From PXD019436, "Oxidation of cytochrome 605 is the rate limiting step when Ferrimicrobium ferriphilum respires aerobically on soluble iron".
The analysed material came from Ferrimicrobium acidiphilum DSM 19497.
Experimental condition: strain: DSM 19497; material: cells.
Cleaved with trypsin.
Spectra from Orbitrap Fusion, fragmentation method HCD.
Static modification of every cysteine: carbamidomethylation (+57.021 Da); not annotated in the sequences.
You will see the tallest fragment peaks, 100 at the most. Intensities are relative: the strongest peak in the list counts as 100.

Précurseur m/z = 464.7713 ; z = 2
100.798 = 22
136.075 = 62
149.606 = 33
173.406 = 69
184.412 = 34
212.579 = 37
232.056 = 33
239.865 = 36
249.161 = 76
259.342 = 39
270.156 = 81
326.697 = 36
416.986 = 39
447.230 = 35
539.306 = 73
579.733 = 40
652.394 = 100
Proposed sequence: YLLHNLR
Match probability: 75%
Measured neutral mass: 927.528 Da
Fragment matches: 136.075 immonium Y; 249.161 a2+; 270.156 y4++; 326.697 y5++; 539.306 y4+; 652.394 y5+